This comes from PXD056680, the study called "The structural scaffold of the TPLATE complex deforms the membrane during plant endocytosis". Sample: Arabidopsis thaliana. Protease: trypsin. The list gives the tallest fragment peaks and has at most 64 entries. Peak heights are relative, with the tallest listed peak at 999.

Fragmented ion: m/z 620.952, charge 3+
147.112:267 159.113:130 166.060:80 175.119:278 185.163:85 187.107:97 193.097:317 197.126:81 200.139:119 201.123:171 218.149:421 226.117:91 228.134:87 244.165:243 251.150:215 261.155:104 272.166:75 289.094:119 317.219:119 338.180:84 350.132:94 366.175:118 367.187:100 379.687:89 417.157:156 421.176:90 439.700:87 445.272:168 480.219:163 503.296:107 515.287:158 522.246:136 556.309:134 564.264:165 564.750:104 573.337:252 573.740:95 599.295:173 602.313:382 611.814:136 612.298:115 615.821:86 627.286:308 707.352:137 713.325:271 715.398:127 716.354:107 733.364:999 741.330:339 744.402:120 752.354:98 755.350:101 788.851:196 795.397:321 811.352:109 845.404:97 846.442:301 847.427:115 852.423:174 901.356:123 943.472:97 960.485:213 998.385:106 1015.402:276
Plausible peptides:
1. IHDNFNC[+57.0215]NLC[+57.0215]QQVAK - 0.99
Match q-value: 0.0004; Precursor neutral mass: 1859.834 Da; Stretches of unproven order: I1-H2
Peak assignments:
147.112 → y1
159.113 → y3^2+
200.139 → y2-H2O
201.123 → y2-NH3
218.149 → y2
228.134 → int. NL
251.150 → b2
289.094 → int. C[+57.0215]Q
317.219 → y3
338.180 → a3
366.175 → b3
367.187 → y6^2+
417.157 → int. C[+57.0215]QQ
445.272 → y4
480.219 → b4
556.309 → y5-NH3
564.750 → b9^2+
573.337 → y5
599.295 → a5
627.286 → b5
733.364 → y6
741.330 → b6
846.442 → y7
901.356 → b7
943.472 → y8-NH3
960.485 → y8
998.385 → b8-NH3
1015.402 → b8